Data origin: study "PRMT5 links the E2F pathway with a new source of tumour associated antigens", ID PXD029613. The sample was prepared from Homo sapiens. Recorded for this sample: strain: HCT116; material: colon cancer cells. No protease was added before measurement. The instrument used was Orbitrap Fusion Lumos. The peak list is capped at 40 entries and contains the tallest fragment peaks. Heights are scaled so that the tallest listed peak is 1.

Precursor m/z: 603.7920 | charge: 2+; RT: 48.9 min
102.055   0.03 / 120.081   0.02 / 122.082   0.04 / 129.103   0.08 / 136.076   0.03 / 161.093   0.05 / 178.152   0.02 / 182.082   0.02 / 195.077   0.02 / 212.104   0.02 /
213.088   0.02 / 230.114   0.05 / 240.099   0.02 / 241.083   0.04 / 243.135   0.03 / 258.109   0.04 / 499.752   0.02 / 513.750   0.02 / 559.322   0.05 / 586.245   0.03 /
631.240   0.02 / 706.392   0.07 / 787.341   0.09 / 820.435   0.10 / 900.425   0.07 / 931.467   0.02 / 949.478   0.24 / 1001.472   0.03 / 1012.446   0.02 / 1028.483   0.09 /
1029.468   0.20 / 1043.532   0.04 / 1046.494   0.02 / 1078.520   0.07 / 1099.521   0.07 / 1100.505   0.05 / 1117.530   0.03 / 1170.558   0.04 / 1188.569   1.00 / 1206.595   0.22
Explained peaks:
161.093 y2
559.322 y5
706.392 y6
820.435 y7
949.478 y8
1078.520 y9
258.109 b2
1046.494 b8
1117.530 b9
931.467 y8-H2O
240.099 b2-H2O
241.083 b2-NH3
631.240 b5-NH3
787.341 b6-NH3
900.425 b7-NH3
1028.483 b8-H2O
1029.468 b8-NH3
1099.521 b9-H2O
1100.505 b9-NH3
230.114 a2
243.135 internal LE
102.055 imm E
120.081 imm F
Putative peptide: QEENFRLEAA - 0.99
Modifications: none
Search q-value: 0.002
Neutral mass: 1205.569 Da